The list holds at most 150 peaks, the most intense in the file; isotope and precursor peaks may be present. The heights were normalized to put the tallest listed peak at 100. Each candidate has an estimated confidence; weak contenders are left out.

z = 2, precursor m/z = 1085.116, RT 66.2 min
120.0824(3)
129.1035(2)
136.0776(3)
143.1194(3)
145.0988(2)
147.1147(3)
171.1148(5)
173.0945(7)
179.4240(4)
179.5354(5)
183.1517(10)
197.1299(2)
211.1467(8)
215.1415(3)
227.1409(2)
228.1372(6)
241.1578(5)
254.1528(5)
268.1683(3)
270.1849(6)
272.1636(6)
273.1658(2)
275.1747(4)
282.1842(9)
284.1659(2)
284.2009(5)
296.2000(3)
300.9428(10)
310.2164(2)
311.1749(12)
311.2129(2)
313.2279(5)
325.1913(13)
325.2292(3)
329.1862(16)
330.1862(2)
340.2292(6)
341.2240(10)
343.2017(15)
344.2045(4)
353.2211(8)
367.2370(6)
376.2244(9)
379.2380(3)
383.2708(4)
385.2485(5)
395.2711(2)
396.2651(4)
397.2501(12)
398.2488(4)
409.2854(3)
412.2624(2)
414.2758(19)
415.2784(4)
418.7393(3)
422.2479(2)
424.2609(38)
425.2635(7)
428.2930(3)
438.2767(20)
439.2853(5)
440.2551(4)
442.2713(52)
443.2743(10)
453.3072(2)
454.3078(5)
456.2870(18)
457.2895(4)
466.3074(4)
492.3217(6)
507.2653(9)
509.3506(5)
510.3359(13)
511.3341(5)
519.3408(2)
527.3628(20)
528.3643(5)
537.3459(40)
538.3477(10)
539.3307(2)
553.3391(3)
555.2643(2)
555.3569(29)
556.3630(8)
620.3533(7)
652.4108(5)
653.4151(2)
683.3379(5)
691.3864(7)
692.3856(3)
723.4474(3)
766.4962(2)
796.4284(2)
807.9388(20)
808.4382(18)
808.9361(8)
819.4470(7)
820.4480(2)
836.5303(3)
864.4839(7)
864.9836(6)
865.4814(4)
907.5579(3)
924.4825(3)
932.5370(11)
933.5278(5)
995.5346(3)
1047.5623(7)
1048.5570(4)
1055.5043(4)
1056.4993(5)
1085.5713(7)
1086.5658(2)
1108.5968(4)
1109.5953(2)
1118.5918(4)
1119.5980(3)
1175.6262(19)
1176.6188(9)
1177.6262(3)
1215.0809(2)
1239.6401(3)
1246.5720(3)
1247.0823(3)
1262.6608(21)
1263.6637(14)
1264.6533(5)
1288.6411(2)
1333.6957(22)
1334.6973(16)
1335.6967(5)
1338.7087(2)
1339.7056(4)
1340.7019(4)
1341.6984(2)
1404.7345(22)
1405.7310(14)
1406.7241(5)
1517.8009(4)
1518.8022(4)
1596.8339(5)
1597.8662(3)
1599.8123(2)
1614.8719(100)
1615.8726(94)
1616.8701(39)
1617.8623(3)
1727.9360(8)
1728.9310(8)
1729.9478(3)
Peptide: TAVGLLPIAASGADIQALMTGAK
P(correct): 0.99
PTMs: none
Chemical formula: C95H165N25O30S
Theoretical neutral mass: 2168.1875 Da
Share of listed intensity explained: 73%
Bond coverage: 20 of 22
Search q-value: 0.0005
Observed mass: 2168.217 Da
Cleavage: one end was not made by the enzyme
Stretches of unproven order: T1-A2, G21-A22
Peak labels: 129.1035 y1-H2O | 143.1194 internal AV-CO | 145.0988 a2 | 147.1147 y1 | 171.1148 internal AV | 173.0945 b2 | 183.1517 internal LP-CO | 211.1467 internal LP | 228.1372 internal AVG | 254.1528 b3-H2O | 270.1849 internal VGL | 272.1636 b3 | 273.1658 b3 M+1 | 275.1747 y3 | 282.1842 internal PIA | 284.2009 internal GLL | 311.1749 b4-H2O | 329.1862 b4 | 330.1862 b4 M+1 | 341.2240 internal AVGL | 343.2017 internal IAAS | 344.2045 internal IAAS M+1 | 353.2211 internal PIAA | 376.2244 y4 | 383.2708 internal VGLL | 395.2711 internal LPIA | 414.2758 a5 | 415.2784 a5 M+1 | 424.2609 b5-H2O | 425.2635 b5-H2O M+1 | 440.2551 internal PIAAS | 442.2713 b5 | 443.2743 b5 M+1 | 507.2653 y5 | 527.3628 a6 | 528.3643 a6 M+1 | 537.3459 b6-H2O | 538.3477 b6-H2O M+1 | 555.3569 b6 | 556.3630 b6 M+1 | 620.3533 y6 | 652.4108 b7 | 653.4151 b7 M+1 | 691.3864 y7 | 692.3856 y7 M+1 | 807.9388 y17 2+ | 808.4382 y17 2+ M+1 | 808.9361 y17 2+ M+2 | 819.4470 y8 | 820.4480 y8 M+1 | 836.5303 b9 | 864.4839 y18 2+ | 864.9836 y18 2+ M+1 | 865.4814 y18 2+ M+2 | 932.5370 y9 | 1047.5623 y10 | 1048.5570 y10 M+1 | 1118.5918 y11 | 1119.5980 y11 M+1 | 1175.6262 y12 | 1262.6608 y13 | 1263.6637 y13 M+1 | 1333.6957 y14 | 1334.6973 y14 M+1 | 1335.6967 y14 M+2 | 1404.7345 y15 | 1405.7310 y15 M+1 | 1406.7241 y15 M+2 | 1614.8719 y17 | 1615.8726 y17 M+1 | 1616.8701 y17 M+2 | 1617.8623 y17 M+3

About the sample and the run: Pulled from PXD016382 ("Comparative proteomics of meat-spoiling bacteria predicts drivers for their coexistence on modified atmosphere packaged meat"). Sample details: material: bacterial cells; medium: meat simulation medium; time: exponential growth phase. The peptides result from digestion with trypsin. The spectra come from Q Exactive HF-X, and fragmentation was by HCD.